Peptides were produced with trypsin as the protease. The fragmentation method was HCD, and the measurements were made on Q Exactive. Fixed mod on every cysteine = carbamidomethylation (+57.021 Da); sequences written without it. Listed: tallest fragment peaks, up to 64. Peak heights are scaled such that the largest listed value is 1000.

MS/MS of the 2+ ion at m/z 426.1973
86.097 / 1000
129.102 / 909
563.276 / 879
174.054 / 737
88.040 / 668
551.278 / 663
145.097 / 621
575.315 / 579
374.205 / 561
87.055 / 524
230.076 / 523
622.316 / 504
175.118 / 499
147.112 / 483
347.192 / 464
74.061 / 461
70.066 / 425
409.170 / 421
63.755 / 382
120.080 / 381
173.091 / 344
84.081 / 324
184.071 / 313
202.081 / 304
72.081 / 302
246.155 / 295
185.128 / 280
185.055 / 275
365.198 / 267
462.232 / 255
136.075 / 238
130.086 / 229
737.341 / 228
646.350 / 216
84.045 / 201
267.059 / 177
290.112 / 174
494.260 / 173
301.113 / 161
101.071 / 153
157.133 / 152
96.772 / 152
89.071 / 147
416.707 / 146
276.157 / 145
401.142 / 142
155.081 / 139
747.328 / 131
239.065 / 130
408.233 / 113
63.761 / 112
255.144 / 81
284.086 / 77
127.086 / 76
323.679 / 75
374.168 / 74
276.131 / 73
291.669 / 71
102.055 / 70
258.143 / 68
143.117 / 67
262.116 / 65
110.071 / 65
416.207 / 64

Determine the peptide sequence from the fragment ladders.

Since the precursor at m/z 426.1973 has charge 2+, its neutral mass is 850.380 Da.

Series: y; read from: C-terminus; start: water plus a proton (19.018):
y1 147.112: +128.094 = K
y2 276.157: +129.045 = E
y3 347.192: +71.035 = A
y4 494.260: +147.068 = F
y5 551.278: +57.018 = G
y6 622.316: +71.038 = A
y7 737.341: +115.025 = D
MH+ minus the last y ion: 114.05 = N

b series, reading in from the N-terminus, initial value a proton (1.007):
b2 230.076: +229.069 = a gap (could be D + N, in either order)
b3 301.113: +71.037 = A

Spectrum assigned to NDAGFAEK (calc. 850.382 Da).

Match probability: 0.99
Peak assignments: 129.102 -> y1-H2O; 88.040 -> immonium D; 551.278 -> y5; 87.055 -> a1; 230.076 -> b2; 622.316 -> y6; 147.112 -> y1; 347.192 -> y3; 120.080 -> immonium F; 84.081 -> immonium K-NH3; 202.081 -> a2; 130.086 -> y1-NH3; 737.341 -> y7; 84.045 -> immonium E-H2O; 494.260 -> y4; 301.113 -> b3; 276.157 -> y2; 284.086 -> b3-NH3; 276.131 -> int AGF; 102.055 -> immonium E; 258.143 -> y2-H2O